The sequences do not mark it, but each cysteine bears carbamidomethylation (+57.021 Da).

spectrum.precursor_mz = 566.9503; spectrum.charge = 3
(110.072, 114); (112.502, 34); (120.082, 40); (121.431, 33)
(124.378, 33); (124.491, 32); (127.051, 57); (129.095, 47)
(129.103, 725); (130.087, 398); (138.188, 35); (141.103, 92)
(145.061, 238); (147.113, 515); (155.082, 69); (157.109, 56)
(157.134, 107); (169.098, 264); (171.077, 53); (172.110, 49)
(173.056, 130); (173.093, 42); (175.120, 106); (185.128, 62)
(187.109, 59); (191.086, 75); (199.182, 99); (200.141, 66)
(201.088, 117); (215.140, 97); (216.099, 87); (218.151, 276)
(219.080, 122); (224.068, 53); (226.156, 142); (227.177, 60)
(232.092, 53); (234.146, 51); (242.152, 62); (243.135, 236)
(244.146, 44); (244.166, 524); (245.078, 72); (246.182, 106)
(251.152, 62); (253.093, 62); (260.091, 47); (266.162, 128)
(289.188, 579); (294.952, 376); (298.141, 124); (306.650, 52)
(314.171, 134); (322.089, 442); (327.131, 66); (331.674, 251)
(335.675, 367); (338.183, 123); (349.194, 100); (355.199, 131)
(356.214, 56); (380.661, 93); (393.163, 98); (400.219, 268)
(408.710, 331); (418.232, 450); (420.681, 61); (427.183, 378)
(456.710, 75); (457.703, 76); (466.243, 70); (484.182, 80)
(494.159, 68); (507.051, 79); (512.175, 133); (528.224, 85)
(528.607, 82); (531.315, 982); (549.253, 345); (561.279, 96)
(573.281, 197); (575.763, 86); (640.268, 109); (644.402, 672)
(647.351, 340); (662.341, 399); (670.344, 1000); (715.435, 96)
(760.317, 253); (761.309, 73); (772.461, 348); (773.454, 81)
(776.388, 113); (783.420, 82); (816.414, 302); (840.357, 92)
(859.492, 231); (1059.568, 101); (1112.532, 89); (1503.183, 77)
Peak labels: 147.113 is y1, 218.151 is y2, 289.188 is y3, 418.232 is y4, 531.315 is y5, 266.162 is y5^2, 644.402 is y6, 715.435 is y7, 772.461 is y8, 859.492 is y9, 1059.568 is y11, 528.607 is y16^3, 173.056 is b2, 260.091 is b3, 512.175 is b5, 640.268 is b6, 840.357 is b8, 420.681 is b8^2, 528.224 is b11^2, 129.103 is y1-18, 130.087 is y1-17, 200.141 is y2-18, 400.219 is y4-18, 494.159 is b5-18, 575.763 is b12-18^2, 145.061 is a2, 232.092 is a3, 484.182 is a5, 561.279 is prec-17^3, 216.099 is internal SGA, 242.152 is internal GAL, 314.171 is internal IEA, 466.243 is internal HKAE, 110.072 is Imm-H
Candidate sequences:
  DGSN[Deamidated]HKAESGALIEAAK (confidence 0.99)
PTMs: deamidation on N4
Theoretical neutral mass: 1697.8220 Da
Bonds covered: 14 of 16
Source protein: CCR4-NOT transcription complex subunit 10 (CNOT10, Q9H9A5)
Protein positions: 199-215
Measured neutral mass: 1697.829 Da
Residues whose order the peaks leave open: N4-H5, A7-E8

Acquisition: The material is from Homo sapiens. Peptides were produced with trypsin as the protease. Fragmentation mode: HCD.